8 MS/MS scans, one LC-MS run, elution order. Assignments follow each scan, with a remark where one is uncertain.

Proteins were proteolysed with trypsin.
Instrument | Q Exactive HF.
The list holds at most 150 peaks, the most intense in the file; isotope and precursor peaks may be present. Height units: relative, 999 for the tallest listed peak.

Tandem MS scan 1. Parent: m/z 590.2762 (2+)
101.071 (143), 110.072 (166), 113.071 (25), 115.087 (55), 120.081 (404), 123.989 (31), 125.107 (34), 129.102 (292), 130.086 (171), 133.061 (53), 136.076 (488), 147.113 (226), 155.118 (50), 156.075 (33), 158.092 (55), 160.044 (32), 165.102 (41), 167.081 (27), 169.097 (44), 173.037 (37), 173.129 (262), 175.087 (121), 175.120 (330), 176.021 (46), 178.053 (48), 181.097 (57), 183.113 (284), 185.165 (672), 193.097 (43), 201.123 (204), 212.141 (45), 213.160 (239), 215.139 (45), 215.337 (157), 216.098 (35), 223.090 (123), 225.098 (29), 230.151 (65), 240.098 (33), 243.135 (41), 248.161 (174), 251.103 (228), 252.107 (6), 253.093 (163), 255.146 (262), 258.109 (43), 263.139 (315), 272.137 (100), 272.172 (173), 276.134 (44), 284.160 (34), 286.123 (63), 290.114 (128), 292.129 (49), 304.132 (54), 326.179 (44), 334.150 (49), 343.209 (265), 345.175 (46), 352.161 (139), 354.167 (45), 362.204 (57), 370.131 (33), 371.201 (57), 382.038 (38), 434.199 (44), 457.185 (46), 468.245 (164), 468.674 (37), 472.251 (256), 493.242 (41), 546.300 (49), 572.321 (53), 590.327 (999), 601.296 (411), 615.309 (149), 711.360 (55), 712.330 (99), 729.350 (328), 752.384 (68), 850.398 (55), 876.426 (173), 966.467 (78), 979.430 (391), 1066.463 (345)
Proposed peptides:
1. LSCFQEEAPR, probability 0.90
Fragment annotation:
* 101.071 = immonium Q
* 120.081 = immonium F
* 158.092 = y1-NH3
* 169.097 = int(AP)
* 173.129 = a2
* 175.120 = y1
* 183.113 = b2-H2O
* 201.123 = b2
* 240.098 = int(QE-H2O)
* 255.146 = y2-NH3
* 258.109 = int(QE)
* 272.172 = y2
* 276.134 = a3
* 286.123 = b3-H2O
* 304.132 = b3
* 326.179 = y3-NH3
* 343.209 = y3
* 472.251 = y4
* 601.296 = y5
* 712.330 = y6-NH3
* 729.350 = y6
* 876.426 = y7
* 979.430 = y8
* 1066.463 = y9

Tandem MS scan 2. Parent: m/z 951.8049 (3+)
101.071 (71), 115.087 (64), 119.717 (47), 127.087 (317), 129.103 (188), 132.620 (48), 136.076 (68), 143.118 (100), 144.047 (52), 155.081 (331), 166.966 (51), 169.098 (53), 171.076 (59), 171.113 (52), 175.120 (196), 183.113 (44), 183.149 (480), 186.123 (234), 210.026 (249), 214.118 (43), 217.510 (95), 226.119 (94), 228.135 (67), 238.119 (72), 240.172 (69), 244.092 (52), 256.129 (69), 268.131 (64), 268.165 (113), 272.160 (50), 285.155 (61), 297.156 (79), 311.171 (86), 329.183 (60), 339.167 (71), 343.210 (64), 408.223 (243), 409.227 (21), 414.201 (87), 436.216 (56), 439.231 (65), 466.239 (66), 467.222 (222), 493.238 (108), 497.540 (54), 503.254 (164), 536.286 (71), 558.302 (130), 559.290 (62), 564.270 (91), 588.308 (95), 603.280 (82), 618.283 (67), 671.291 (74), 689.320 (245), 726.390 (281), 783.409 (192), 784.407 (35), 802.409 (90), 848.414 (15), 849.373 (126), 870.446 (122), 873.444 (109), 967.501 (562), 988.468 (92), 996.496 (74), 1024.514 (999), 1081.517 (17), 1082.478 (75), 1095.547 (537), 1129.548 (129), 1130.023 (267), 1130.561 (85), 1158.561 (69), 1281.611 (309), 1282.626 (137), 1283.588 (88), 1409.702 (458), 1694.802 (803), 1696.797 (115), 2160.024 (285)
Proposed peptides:
1. GLTGPIGPP[Oxidation]GPAGAP[Oxidation]GDKGEAGPSGPAGPTGAR, probability 0.35
2. another sequence or form, probability 0.65
Fragment annotation:
* 127.087 = int(GP-CO)
* 143.118 = a2
* 155.081 = int(GP)
* 169.098 = int(PA)
* 171.076 = int(P[Oxidation]G)
* 171.113 = b2
* 175.120 = y1
* 186.123 = int(KG)
* 226.119 = int(GPA)
* 238.119 = int(TGP-H2O)
* 256.129 = int(TGP)
* 268.131 = int(GPP[Oxidation])
* 268.165 = int(GPI)
* 272.160 = b3
* 297.156 = int(PAGA)
* 311.171 = b4-H2O
* 329.183 = b4
* 339.167 = int(P[Oxidation]GPA)
* 408.223 = b5-H2O
* 409.227 = b5-H2O M+1
* 414.201 = int(P[Oxidation]GDK)
* 436.216 = int(PP[Oxidation]GPA)
* 467.222 = int(P[Oxidation]GPAGA)
* 493.238 = int(PP[Oxidation]GPAG)
* 558.302 = y6
* 726.390 = y8
* 783.409 = y9
* 784.407 = y9 M+1
* 870.446 = y10
* 967.501 = y11
* 1024.514 = y12
* 1095.547 = y13
* 1129.548 = y26 2+
* 1281.611 = y15
* 1409.702 = y16
* 1694.802 = y19

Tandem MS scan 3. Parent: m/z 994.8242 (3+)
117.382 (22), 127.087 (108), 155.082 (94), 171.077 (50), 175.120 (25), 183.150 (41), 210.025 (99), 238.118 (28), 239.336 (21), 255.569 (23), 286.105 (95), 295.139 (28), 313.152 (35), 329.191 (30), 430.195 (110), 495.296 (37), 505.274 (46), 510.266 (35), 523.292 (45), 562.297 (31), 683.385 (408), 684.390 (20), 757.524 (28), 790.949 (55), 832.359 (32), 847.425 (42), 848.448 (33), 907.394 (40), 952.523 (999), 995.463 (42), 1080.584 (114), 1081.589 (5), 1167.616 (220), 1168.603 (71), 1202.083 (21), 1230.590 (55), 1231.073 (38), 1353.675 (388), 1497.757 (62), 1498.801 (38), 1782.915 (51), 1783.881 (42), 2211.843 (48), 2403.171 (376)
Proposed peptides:
1. GPTGPIGPP[Oxidation]GP[Oxidation]AGQP[Oxidation]GDKGESGAP[Oxidation]GVP[Oxidation]GIAGPR, probability 0.30
2. GPTGPIGP[Oxidation]P[Oxidation]GPAGQP[Oxidation]GDKGESGAP[Oxidation]GVP[Oxidation]GIAGPR, probability 0.10
3. another sequence or form, probability 0.60
These differ only in where the modification sits.
Fragment annotation, taking the likeliest candidate:
* 127.087 = a2
* 155.082 = b2
* 171.077 = int(P[Oxidation]G)
* 175.120 = y1
* 238.118 = b3-H2O
* 286.105 = int(P[Oxidation]GD)
* 295.139 = b4-H2O
* 313.152 = b4
* 329.191 = y3
* 430.195 = int(DKGE)
* 495.296 = a6
* 505.274 = b6-H2O
* 523.292 = b6
* 562.297 = b7-H2O
* 683.385 = y7
* 684.390 = y7 M+1
* 847.425 = b10
* 952.523 = y10
* 1080.584 = y12
* 1081.589 = y12 M+1
* 1167.616 = y13
* 1202.083 = y26 2+
* 1230.590 = y27 2+
* 1353.675 = y15
* 2403.171 = y26

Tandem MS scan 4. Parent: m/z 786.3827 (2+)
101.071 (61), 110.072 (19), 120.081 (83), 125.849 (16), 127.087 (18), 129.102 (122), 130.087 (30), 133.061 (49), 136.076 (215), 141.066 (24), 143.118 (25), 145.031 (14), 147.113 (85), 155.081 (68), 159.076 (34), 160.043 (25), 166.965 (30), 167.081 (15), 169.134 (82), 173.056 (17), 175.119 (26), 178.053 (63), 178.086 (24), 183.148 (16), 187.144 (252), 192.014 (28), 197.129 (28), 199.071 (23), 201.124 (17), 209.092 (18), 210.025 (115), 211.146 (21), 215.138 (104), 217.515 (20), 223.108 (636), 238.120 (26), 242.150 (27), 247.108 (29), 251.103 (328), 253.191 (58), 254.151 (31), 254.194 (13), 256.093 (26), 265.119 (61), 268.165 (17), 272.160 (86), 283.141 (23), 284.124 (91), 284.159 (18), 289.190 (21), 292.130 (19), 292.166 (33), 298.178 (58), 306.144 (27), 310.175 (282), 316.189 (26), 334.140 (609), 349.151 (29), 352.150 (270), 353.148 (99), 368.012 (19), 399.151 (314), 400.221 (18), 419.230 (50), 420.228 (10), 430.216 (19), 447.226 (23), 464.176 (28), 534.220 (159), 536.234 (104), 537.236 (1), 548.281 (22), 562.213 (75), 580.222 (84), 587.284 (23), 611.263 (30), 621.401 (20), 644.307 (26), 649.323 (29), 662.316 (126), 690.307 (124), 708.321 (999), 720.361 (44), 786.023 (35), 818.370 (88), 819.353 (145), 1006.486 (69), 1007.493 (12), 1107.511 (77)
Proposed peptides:
1. SYTITGLQPGT[Formyl]DYK, probability 0.85
2. another sequence or form, probability 0.15
Fragment annotation:
* 101.071 = immonium Q
* 127.087 = int(PG-CO)
* 129.102 = y1-H2O
* 130.087 = y1-NH3
* 136.076 = immonium Y
* 141.066 = int(TG-H2O)
* 147.113 = y1
* 155.081 = int(PG)
* 159.076 = int(TG)
* 187.144 = int(TI-CO)
* 197.129 = int(TI-H2O)
* 215.138 = int(TI)
* 223.108 = a2
* 242.150 = int(LQ)
* 247.108 = int(YT-H2O)
* 251.103 = b2
* 254.151 = int(ITG-H2O)
* 265.119 = int(YT)
* 272.160 = int(ITG)
* 283.141 = int(QPG)
* 284.124 = int(PGT[Formyl])
* 292.166 = y2-H2O
* 298.178 = int(TIT-H2O)
* 310.175 = y2
* 316.189 = int(TIT)
* 334.140 = b3-H2O
* 352.150 = b3
* 399.151 = int(PGT[Formyl]D)
* 400.221 = int(TGLQ)
* 447.226 = b4-H2O
* 536.234 = y4-H2O
* 537.236 = y4-H2O M+1
* 562.213 = int(PGT[Formyl]DY)
* 611.263 = y5
* 690.307 = y6-H2O
* 708.321 = y6
* 818.370 = y7-H2O
* 819.353 = y7-NH3
* 1006.486 = y9
* 1007.493 = y9 M+1

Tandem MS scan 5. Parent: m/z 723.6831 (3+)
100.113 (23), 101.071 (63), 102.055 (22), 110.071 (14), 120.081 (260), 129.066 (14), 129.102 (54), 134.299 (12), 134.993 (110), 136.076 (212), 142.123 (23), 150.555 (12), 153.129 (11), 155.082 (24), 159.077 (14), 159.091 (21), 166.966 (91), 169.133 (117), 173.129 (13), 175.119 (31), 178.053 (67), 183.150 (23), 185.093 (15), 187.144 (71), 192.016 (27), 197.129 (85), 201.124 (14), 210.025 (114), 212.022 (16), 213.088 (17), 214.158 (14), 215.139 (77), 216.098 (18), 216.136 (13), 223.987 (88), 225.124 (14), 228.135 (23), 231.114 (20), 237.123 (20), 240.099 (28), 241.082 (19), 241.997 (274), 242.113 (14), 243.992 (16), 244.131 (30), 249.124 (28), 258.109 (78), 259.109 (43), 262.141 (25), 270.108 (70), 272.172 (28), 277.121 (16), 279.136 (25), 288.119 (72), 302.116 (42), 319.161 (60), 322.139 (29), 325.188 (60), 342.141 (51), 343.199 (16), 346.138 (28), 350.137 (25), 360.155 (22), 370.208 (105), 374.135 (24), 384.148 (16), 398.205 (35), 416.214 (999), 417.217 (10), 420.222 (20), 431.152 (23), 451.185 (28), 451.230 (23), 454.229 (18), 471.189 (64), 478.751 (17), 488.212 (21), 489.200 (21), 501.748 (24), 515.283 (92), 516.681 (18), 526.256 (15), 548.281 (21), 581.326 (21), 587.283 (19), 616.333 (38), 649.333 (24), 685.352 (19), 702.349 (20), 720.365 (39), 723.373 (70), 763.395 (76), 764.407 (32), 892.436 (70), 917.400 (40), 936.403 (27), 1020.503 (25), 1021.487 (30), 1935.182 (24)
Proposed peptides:
1. ITYGETGGSSPVQEFTVPGS[Formyl]K, probability 0.40
2. another sequence or form, probability 0.60
Fragment annotation:
* 101.071 = immonium Q
* 102.055 = immonium E
* 120.081 = immonium F
* 129.102 = y1-H2O
* 136.076 = immonium Y
* 155.082 = int(PG)
* 159.077 = int(TG)
* 173.129 = int(TV-CO)
* 185.093 = int(SP)
* 187.144 = a2
* 197.129 = b2-H2O
* 201.124 = int(TV)
* 215.139 = b2
* 216.098 = int(TGG)
* 228.135 = int(VQ)
* 231.114 = int(FT-H2O)
* 240.099 = int(QE-H2O)
* 244.131 = y2-H2O
* 249.124 = int(FT)
* 258.109 = int(QE)
* 262.141 = y2
* 270.108 = int(PGS[Formyl])
* 288.119 = int(GET)
* 319.161 = y3
* 322.139 = int(TYG)
* 325.188 = int(PVQ)
* 350.137 = int(YGE)
* 398.205 = y4-H2O
* 416.214 = y4
* 417.217 = y4 M+1
* 451.185 = int(TYGE)
* 454.229 = int(PVQE)
* 501.748 = y9-H2O 2+
* 515.283 = y5
* 616.333 = y6
* 702.349 = int(PVQEFT)
* 763.395 = y7
* 892.436 = y8
* 1020.503 = y9

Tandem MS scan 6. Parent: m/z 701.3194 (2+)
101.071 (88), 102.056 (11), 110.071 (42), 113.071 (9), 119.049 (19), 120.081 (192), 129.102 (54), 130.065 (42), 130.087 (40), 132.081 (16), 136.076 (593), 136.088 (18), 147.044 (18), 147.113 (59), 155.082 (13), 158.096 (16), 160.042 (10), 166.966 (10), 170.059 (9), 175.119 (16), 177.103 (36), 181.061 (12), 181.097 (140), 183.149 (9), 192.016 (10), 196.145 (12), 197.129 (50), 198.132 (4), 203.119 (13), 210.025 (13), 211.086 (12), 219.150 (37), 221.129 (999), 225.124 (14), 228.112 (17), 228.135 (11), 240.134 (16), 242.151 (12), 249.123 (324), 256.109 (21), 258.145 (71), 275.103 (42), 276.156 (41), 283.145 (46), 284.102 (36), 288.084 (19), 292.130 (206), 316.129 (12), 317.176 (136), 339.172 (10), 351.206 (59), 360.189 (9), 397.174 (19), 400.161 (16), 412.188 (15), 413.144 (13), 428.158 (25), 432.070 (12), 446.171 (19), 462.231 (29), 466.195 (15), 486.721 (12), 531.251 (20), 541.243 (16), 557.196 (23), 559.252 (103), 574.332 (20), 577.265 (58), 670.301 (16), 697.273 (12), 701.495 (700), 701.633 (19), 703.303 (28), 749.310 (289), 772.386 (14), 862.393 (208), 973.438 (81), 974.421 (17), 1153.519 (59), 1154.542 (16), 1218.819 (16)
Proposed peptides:
1. TFYQIGDS[Formyl]WEK, probability 0.90
Fragment annotation:
* 101.071 = immonium Q
* 102.056 = immonium E
* 120.081 = immonium F
* 129.102 = y1-H2O
* 130.087 = y1-NH3
* 136.076 = immonium Y
* 147.113 = y1
* 221.129 = a2
* 242.151 = int(QI)
* 249.123 = b2
* 258.145 = y2-H2O
* 276.156 = y2
* 288.084 = int(GDS[Formyl])
* 292.130 = int(YQ)
* 316.129 = int(WE)
* 412.188 = b3
* 462.231 = y3
* 486.721 = y8-H2O 2+
* 559.252 = y4-H2O
* 577.265 = y4
* 749.310 = y6
* 862.393 = y7
* 1153.519 = y9

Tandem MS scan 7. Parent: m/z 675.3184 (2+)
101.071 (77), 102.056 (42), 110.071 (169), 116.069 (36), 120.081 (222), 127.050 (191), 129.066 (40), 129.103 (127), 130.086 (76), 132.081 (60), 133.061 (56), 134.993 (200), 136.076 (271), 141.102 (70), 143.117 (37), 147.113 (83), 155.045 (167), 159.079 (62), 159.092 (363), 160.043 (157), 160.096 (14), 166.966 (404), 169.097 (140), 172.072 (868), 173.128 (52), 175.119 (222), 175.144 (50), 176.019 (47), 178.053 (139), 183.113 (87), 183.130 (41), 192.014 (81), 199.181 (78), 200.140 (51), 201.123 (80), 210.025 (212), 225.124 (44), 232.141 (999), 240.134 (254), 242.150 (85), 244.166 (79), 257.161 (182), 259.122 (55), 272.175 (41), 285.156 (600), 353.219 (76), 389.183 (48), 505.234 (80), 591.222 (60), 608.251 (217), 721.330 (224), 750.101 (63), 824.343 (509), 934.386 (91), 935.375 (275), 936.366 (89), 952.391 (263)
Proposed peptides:
1. GNLLQCICTGN[+0.9840]GR, probability 0.90
Fragment annotation:
* 101.071 = immonium Q
* 155.045 = b2-NH3
* 172.072 = b2
* 175.119 = y1
* 232.141 = y2
* 242.150 = int(LQ)
* 257.161 = a3
* 285.156 = b3
* 505.234 = y5
* 591.222 = y6-NH3
* 608.251 = y6
* 721.330 = y7
* 824.343 = y8
* 934.386 = y9-H2O
* 935.375 = y9-NH3
* 952.391 = y9

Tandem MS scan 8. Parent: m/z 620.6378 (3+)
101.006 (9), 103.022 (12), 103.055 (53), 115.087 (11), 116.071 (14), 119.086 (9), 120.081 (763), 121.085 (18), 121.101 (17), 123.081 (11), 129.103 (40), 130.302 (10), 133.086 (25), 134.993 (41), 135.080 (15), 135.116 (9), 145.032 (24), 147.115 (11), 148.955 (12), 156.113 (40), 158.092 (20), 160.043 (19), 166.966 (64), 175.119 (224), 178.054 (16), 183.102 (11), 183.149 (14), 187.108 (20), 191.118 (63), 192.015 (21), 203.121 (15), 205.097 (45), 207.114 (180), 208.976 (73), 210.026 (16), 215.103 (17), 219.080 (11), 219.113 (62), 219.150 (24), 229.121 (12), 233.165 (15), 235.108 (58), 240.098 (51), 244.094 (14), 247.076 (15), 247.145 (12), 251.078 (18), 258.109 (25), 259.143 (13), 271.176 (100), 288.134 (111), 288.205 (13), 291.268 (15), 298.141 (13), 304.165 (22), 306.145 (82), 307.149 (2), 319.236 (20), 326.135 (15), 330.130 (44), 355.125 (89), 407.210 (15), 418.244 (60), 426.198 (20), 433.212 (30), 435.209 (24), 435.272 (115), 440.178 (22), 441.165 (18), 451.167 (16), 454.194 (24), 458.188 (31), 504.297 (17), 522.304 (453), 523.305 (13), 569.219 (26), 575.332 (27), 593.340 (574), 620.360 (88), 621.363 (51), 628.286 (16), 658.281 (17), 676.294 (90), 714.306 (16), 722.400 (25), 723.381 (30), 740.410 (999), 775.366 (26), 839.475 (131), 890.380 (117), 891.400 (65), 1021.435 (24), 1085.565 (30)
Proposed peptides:
1. FGVEQN[Deamidated]VDMVFASFIR, probability 0.80
2. FGVEQ[Deamidated]NVDMVFASFIR, probability 0.20
These differ only in where the modification sits.
Fragment annotation, taking the likeliest candidate:
* 120.081 = immonium F
* 121.085 = immonium F M+1
* 158.092 = y1-NH3
* 175.119 = y1
* 187.108 = int(N[Deamidated]V-CO)
* 191.118 = int(FA-CO)
* 205.097 = b2
* 207.114 = int(SF-CO)
* 215.103 = int(N[Deamidated]V)
* 219.080 = int(DM-CO)
* 219.113 = int(FA)
* 219.150 = int(VF-CO)
* 235.108 = int(SF)
* 240.098 = int(EQ-H2O)
* 244.094 = int(QN[Deamidated])
* 247.076 = int(DM)
* 247.145 = int(VF)
* 258.109 = int(EQ)
* 271.176 = y2-NH3
* 288.134 = int(FAS-H2O)
* 288.205 = y2
* 304.165 = b3
* 306.145 = int(FAS)
* 307.149 = int(FAS) M+1
* 330.130 = int(N[Deamidated]VD)
* 418.244 = y3-NH3
* 433.212 = b4
* 435.272 = y3
* 458.188 = int(QN[Deamidated]VD)
* 504.297 = y4-H2O
* 522.304 = y4
* 523.305 = y4 M+1
* 575.332 = y5-H2O
* 593.340 = y5
* 658.281 = b6-H2O
* 676.294 = b6
* 722.400 = y6-H2O
* 723.381 = y6-NH3
* 740.410 = y6
* 775.366 = b7
* 839.475 = y7
* 890.380 = b8
* 1021.435 = b9
* 1085.565 = y9